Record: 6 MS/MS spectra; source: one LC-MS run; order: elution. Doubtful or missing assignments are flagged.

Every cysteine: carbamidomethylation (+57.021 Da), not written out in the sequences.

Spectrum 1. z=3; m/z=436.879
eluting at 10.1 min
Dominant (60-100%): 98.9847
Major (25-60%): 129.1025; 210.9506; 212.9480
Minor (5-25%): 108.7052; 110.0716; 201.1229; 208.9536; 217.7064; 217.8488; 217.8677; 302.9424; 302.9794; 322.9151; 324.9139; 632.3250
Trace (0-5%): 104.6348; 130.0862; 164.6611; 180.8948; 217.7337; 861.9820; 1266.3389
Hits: no reliable match

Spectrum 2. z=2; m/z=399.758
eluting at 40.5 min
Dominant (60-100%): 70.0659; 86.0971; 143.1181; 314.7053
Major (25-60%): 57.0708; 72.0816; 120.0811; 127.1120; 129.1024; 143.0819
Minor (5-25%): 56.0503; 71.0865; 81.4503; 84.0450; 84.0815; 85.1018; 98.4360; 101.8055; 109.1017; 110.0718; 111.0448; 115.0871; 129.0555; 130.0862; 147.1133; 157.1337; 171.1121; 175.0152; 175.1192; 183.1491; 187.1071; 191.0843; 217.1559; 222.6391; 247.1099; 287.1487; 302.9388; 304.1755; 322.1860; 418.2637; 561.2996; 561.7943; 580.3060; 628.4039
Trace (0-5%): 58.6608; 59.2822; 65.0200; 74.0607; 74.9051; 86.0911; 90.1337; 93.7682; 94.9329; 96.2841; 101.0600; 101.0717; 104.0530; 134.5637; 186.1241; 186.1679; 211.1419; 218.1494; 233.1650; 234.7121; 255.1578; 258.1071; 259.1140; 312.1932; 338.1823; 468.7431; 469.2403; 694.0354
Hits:
- AVPLTVAK 30%
Fragment assignments:
70.0659 immonium P
72.0816 immonium V
74.0607 immonium T
84.0815 immonium K-17
86.0971 immonium L/I
129.1024 y(1)-18
130.0862 y(1)-17
143.1181 a(2)
147.1133 y(1)
171.1121 b(2)
183.1491 internal-PL-28
211.1419 internal-PL
218.1494 y(2)
312.1932 internal-PLT
314.7053 y(6)^2+
418.2637 y(4)
628.4039 y(6)

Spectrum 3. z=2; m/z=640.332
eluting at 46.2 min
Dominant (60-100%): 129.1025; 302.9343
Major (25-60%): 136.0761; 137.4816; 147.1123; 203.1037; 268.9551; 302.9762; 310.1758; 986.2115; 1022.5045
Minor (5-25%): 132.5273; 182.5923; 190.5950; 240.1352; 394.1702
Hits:
- KESYSIYVYK 90%
Molecular formula: C61H90N12O18
Fragment assignments:
129.1025 y(1)-18
136.0761 immonium Y
147.1123 y(1)
240.1352 b(2)-18
310.1758 y(2)
1022.5045 y(8)

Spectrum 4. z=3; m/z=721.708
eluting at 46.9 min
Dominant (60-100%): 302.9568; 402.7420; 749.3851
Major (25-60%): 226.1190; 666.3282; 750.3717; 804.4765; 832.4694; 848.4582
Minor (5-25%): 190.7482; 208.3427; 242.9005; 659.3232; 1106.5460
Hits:
- RVKEGYVPQEEVPVYENK 60%
Fragment assignments:
666.3282 y(11)^2+
749.3851 y(6)
804.4765 a(7)
832.4694 b(7)
848.4582 y(7)
1106.5460 y(9)

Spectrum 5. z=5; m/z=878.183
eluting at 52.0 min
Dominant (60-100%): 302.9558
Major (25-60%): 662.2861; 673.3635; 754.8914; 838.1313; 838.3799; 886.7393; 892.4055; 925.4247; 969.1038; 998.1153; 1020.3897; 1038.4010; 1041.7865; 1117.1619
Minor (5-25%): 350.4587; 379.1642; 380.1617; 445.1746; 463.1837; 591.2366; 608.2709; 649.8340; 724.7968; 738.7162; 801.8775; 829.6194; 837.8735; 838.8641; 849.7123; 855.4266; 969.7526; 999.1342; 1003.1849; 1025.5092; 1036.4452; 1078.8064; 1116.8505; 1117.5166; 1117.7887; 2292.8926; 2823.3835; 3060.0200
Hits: unassigned

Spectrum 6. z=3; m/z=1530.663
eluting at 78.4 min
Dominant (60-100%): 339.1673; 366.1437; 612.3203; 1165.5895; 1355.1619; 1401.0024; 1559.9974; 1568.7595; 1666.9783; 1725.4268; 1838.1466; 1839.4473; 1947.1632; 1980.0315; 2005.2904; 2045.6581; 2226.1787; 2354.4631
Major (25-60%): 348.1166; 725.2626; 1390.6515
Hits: unknown

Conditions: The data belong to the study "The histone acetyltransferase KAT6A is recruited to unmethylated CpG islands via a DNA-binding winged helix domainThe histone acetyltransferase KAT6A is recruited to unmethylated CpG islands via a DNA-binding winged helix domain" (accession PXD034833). Sampled organism(s): Homo sapiens. Conditions of this sample: strain: HEK293; material: cells; extract: FLAG immunoprecipitation. The sample was digested using trypsin. Fragmentation: HCD; instrument: Q Exactive HF.